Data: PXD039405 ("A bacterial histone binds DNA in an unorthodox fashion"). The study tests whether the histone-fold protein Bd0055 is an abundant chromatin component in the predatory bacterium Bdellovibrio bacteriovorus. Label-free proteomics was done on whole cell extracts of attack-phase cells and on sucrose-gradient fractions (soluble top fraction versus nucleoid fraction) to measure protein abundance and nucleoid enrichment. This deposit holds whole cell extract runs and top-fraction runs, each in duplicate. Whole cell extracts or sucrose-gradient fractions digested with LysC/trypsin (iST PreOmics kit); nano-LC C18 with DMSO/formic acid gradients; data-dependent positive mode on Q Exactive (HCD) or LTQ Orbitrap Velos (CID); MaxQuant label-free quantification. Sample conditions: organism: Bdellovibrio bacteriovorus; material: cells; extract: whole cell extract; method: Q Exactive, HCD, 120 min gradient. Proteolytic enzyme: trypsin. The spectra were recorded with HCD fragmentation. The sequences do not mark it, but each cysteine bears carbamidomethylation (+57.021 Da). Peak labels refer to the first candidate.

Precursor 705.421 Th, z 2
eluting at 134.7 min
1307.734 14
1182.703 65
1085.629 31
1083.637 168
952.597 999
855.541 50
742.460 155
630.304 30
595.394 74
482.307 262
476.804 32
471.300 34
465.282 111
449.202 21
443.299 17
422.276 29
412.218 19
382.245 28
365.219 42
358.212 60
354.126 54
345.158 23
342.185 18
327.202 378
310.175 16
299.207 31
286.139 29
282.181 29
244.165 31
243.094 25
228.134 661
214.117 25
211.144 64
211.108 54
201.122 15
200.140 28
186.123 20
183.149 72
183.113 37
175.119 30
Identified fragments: 175.119 (y1 +R); 482.307 (y4 +PPL); 595.394 (y5 +L); 742.460 (y6 +F); 855.541 (y7 +I); 952.597 (y8 +P); 476.804 (y8(2+)); 1083.637 (y9 +M); 1182.703 (y10 +V); 228.134 (b2 +LN); 327.202 (b3 +V); 465.282 (y4-NH3); 211.108 (b2-NH3); 310.175 (b3-NH3); 200.140 (a2); 299.207 (a3); 183.149 (int. PI-CO); 186.123 (int. NV-CO); 211.144 (int. PI); 214.117 (int. NV); 342.185 (int. MPI); 345.158 (int. NVM); 358.212 (int. PIF); 471.300 (int. PIFL)
Putative IDs:
#1 LNVMPIFLPPLR (confidence 0.99)
PTMs: none | Molecular formula: C68H112N16O14S | Monoisotopic mass: 1408.8265 Da | Explained intensity: 88% | Backbone bonds with an ion: 8 of 11 | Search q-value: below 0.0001 | Observed mass: 1408.827 Da | Residues the ladder does not order: L1-N2, P9-L11